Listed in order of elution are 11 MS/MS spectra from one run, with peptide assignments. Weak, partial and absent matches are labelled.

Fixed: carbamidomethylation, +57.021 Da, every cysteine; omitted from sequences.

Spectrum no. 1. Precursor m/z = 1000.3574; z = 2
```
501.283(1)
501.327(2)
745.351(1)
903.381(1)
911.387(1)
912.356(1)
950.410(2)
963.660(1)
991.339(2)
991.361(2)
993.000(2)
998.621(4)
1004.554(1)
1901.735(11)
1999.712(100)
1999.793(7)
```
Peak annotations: b4 501.283, b6 745.351, b7 912.356, prec-H2O^2+ 991.361, prec 1999.712
ID: KRSEDES[+79.9663]ET[+79.9663]EDEEEK
Probability: 0.60
Close rivals: other (0.40)

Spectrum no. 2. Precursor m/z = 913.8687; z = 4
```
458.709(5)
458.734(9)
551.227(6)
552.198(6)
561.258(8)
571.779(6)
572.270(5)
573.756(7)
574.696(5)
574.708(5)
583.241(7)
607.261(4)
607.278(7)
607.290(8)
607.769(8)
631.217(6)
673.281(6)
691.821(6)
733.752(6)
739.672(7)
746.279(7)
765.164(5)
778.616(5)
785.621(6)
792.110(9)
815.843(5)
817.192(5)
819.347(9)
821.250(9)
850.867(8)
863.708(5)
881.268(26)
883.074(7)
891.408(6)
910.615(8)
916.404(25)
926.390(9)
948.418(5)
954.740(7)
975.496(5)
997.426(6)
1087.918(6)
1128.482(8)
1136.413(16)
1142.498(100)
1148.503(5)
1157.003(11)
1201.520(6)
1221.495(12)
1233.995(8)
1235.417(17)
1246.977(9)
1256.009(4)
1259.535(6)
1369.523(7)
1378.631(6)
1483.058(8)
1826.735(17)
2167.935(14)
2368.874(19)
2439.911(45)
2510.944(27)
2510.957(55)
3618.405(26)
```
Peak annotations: y4 561.258, y6 819.347, y7 916.404, y7^2+ 458.709, y9 1142.498, y10^2+ 607.278, y16^2+ 948.418, y20^2+ 1128.482, y21^2+ 1157.003, b7 881.268, b21^2+ 1136.413, b22 2368.874, b23 2439.911, b24 2510.957, y5-NH3 673.281, y21-NH3^2+ 1148.503, b10-H2O^2+ 574.696, b11-H2O 1235.417, b14-H2O^2+ 733.752, b24-H2O^2+ 1246.977, prec^2+ 1826.735
ID: [-17.0265]-QRSDDES[+79.9663]PSTSSGSSDADQRDPAAPEPEEQEER
Probability: 0.55
Close rivals: [-17.0265]-QRS[+79.9663]DDESPSTSSGSSDADQRDPAAPEPEEQEER (0.35)
Same sequence; the site is what is uncertain.
Protein match: Ubiquitin-conjugating enzyme E2 E3 (UBE2E3, Q969T4)

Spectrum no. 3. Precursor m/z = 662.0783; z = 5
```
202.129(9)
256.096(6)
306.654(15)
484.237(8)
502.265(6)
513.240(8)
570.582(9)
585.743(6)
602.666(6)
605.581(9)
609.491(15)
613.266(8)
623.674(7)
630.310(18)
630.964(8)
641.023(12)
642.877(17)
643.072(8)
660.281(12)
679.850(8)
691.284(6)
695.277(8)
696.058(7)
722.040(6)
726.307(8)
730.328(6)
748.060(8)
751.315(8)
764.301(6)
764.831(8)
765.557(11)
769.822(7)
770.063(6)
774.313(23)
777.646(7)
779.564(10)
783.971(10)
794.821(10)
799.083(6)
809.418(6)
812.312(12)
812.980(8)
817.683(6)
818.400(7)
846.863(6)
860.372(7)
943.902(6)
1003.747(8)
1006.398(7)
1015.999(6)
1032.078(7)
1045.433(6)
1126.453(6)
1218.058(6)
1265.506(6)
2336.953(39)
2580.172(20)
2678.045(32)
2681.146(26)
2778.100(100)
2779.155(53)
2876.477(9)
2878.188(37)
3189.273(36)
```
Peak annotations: y18^3+ 764.301, y20^3+ 812.312, y23 2778.100, b7 630.310, y21-H2O^2+ 1265.506, y28-H2O 3189.273
ID: VGGSEVTELSGSGHDSSYY[+79.9663]DDRSDHERER
Probability: 0.15
Close rivals: VGGSEVTELSGSGHDSSY[+79.9663]YDDRSDHERER (0.15); VGGSEVTELSGSGHDSSYYDDRS[+79.9663]DHERER (0.05); VGGSEVTELSGS[+79.9663]GHDSSYYDDRSDHERER (0.05); other (0.60)
Same sequence; the site is what is uncertain.

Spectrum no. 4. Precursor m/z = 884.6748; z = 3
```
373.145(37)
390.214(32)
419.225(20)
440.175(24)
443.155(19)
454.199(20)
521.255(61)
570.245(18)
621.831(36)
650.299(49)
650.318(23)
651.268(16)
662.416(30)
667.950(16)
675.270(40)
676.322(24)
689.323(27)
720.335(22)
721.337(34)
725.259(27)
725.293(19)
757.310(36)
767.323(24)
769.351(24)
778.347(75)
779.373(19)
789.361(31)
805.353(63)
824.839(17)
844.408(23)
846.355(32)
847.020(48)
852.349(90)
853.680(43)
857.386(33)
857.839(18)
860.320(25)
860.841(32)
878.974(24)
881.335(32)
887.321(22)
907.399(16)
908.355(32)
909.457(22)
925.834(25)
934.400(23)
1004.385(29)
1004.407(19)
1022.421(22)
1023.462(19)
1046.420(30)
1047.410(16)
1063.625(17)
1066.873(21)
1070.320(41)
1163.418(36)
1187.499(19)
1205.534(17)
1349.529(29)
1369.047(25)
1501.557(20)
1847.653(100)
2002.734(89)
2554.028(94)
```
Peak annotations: y3 390.214, y4 521.255, y5 650.299, y6 721.337, y7 778.347, y8 907.399, y8^2+ 454.199, y9 1022.421, y16 1847.653, b8 805.353, b9 934.400, b12 1205.534, b14 1501.557, b19 2002.734, y9-H2O 1004.407, y12-H3PO4 1349.529, y12-H3PO4^2+ 675.270, b12-H2O 1187.499
ID: LSSNCSGVEGDVT[+79.9663]DEDEGAEMSQR
Probability: 0.90
Calculated mass: 2651.0000 Da
Backbone bonds with an ion: 11 of 23
Protein match: Inactive phospholipase C-like protein 2 (PLCL2, Q9UPR0)
Stretches of unproven order: L1-V8, G10-V12, T13-D14, S22-R24

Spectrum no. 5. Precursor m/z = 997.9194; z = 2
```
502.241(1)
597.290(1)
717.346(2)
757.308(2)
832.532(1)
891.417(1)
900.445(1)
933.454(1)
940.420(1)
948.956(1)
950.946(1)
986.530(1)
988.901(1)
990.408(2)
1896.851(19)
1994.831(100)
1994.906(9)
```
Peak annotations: b4-H3PO4 502.241, prec-H2O^2+ 988.901, prec 1994.831
ID: RFS[+79.9663]EGVLQS[+79.9663]PSQDQEK
Probability: 0.35
Close rivals: RFSEGVLQS[+79.9663]PS[+79.9663]QDQEK (0.15); RFS[+79.9663]EGVLQSPS[+79.9663]QDQEK (0.10); other (0.40)
Same sequence; the site is what is uncertain.

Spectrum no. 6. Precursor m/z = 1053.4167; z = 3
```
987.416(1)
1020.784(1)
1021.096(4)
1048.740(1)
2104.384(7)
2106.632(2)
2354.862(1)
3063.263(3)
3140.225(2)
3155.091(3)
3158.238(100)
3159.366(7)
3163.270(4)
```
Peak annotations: none
ID: not identified

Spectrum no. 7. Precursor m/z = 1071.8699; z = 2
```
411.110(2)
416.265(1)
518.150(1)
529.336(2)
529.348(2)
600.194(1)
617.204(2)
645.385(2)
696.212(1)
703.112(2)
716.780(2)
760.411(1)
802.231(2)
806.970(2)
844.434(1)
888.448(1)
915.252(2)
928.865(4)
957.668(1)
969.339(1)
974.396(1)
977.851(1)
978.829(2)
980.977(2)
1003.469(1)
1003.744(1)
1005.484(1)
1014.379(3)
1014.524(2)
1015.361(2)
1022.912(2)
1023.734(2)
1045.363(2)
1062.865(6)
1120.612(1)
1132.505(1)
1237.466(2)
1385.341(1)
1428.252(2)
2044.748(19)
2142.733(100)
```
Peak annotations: y3 416.265, y4 529.348, y7 888.448, y8 1003.469, y9 1132.505, b6-H3PO4 617.204, prec-H2O^2+ 1062.865, prec 2142.733
ID: TS[+79.9663]SDDES[+79.9663]EEDEDDLLQR
Probability: 0.35
Close rivals: TSS[+79.9663]DDES[+79.9663]EEDEDDLLQR (0.30); T[+79.9663]SSDDES[+79.9663]EEDEDDLLQR (0.20)
Same sequence; the site is what is uncertain.
Protein match: U3 small nucleolar RNA-associated protein 18 homolog (UTP18, Q9Y5J1)

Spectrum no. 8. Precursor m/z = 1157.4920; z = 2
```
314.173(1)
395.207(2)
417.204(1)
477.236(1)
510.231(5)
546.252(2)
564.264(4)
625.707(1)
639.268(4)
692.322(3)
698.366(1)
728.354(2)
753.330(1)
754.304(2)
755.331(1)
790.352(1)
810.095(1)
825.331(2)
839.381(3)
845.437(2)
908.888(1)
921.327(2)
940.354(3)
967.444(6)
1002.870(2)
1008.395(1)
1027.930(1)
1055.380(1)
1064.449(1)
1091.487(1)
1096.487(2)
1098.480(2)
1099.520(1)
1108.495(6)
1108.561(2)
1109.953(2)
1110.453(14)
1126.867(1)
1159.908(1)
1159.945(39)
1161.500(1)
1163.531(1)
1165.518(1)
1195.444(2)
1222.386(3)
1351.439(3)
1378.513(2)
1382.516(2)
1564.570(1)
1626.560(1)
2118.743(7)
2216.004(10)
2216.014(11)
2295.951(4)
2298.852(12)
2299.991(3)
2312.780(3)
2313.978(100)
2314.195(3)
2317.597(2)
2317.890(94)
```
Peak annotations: y12 1382.516, y19^2+ 1064.449, b8 845.437, y10-H3PO4 1096.487, b7-H2O 698.366, prec-H3PO4^2+ 1108.495, prec 2313.978
ID: VSITSEVESTSNS[+79.9663]PSSSS[+79.9663]LQK
Probability: 0.10
Close rivals: VSITSEVESTSNS[+79.9663]PSSS[+79.9663]SLQK (0.10); VSITSEVESTSNS[+79.9663]PSS[+79.9663]SSLQK (0.05); VSITSEVESTSNS[+79.9663]PS[+79.9663]SSSLQK (0.05); other (0.70)
Same sequence; the site is what is uncertain.

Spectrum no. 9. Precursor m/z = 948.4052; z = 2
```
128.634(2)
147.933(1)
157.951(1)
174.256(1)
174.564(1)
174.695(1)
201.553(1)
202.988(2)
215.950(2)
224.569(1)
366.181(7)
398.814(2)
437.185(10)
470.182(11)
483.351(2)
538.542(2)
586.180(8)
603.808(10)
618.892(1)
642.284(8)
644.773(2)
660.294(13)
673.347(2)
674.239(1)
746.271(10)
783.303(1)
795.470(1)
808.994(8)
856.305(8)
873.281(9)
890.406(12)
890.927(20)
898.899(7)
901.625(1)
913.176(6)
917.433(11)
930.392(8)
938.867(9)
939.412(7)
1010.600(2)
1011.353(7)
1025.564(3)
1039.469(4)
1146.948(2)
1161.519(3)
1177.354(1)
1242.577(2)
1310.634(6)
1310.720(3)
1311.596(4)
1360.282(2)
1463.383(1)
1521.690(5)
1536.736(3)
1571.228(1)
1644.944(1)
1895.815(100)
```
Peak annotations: y5 586.180, y8 873.281, b9 660.294, b15 1310.634, b17 1536.736, b9-H2O 642.284, prec-H2O^2+ 939.412
ID: SSSGGGGGLLLHASEPESS[+79.9663]S
Probability: 0.25
Close rivals: SSSGGGGGLLLHASEPES[+79.9663]SS (0.20); SSSGGGGGLLLHASEPESSS[+79.9663] (0.15); other (0.40)
Same sequence; the site is what is uncertain.

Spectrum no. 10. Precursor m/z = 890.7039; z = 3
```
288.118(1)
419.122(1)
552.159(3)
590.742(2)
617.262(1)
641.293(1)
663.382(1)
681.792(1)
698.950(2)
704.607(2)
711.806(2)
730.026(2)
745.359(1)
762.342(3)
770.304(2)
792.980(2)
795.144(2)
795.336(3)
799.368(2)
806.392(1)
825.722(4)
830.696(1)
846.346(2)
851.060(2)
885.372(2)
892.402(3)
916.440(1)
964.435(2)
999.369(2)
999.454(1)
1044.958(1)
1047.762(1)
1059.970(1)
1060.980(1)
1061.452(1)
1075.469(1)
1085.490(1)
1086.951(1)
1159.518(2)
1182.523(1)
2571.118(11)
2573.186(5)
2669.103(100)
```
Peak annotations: y10^2+ 590.742, y18^2+ 1059.970, b3 288.118, b18^2+ 999.454, y15-H2O^2+ 885.372, b14-H3PO4^2+ 745.359
ID: TGEPS[+79.9663]PPHDILHEPPDVVS[+79.9663]DDEK
Probability: 0.55
Close rivals: other (0.45)

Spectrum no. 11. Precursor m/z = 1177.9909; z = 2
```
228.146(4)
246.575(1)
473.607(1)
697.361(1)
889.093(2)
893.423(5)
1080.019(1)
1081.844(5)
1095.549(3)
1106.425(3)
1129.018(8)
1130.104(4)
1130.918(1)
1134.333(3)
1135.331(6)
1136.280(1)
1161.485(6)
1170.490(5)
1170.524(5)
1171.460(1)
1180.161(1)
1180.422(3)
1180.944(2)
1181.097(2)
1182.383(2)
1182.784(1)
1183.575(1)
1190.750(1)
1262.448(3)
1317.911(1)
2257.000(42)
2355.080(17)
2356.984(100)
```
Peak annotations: y11 1262.448, b2 228.146, b8 893.423, prec-H3PO4^2+ 1129.018
ID: RAS[+79.9663]QGLLSSIENSESDSS[+79.9663]EAK
Probability: 0.10
Close rivals: RAS[+79.9663]QGLLSSIENSESDS[+79.9663]SEAK (0.10); RASQGLLS[+79.9663]SIENSESDSS[+79.9663]EAK (0.10); RAS[+79.9663]QGLLSSIENSES[+79.9663]DSSEAK (0.05); other (0.65)
Same sequence; the site is what is uncertain.

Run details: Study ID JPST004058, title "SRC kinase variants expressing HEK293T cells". The analysed material came from Homo sapiens. The proteins were cleaved with trypsin.